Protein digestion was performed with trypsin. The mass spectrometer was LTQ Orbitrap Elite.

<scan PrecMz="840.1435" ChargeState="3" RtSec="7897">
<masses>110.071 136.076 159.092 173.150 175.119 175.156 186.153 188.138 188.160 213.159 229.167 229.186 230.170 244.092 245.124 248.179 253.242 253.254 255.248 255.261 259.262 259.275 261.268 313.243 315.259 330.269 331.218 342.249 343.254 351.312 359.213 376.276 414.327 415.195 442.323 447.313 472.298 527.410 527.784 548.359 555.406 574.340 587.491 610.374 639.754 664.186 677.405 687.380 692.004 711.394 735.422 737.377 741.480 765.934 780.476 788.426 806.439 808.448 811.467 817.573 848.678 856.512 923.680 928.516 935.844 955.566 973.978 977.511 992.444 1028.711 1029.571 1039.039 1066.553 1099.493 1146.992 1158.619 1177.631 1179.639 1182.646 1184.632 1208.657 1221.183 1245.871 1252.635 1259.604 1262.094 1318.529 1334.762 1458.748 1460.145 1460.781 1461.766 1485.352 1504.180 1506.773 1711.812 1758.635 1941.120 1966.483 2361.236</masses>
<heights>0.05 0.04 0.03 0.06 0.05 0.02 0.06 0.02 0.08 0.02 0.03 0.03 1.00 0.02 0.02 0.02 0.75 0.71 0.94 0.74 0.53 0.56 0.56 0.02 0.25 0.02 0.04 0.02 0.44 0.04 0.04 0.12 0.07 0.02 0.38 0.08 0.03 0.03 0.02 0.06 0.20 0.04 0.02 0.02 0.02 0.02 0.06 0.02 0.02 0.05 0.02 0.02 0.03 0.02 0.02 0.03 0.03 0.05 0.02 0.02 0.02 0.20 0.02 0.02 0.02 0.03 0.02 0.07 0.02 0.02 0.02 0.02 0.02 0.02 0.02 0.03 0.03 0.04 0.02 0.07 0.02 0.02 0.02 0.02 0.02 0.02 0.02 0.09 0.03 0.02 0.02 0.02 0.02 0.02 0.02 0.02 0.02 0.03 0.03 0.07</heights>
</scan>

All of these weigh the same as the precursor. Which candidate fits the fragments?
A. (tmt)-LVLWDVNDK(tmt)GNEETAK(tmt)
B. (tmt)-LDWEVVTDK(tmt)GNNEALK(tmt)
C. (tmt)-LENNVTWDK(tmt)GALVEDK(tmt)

(tmt)-LVLWDVNDK(tmt)GNEETAK(tmt), candidate A. How many b and y ions match? 15 for A, 2 for B and 4 for C.

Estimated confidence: 0.99
Assigned peaks: 159.092 (imm(W)), 230.170 (intact tag), 315.259 (a1), 343.254 (b1), 376.276 (y1), 414.327 (a2), 415.195 (internal-LWD), 442.323 (b2), 447.313 (y2), 527.410 (a3), 548.359 (y3), 555.406 (b3), 677.405 (y4), 741.480 (b4), 788.426 (y5-H2O), 806.439 (y5), 856.512 (b5), 955.566 (b6), 977.511 (y7), 1039.039 (y14++), 1184.632 (b8), 1334.762 (y8)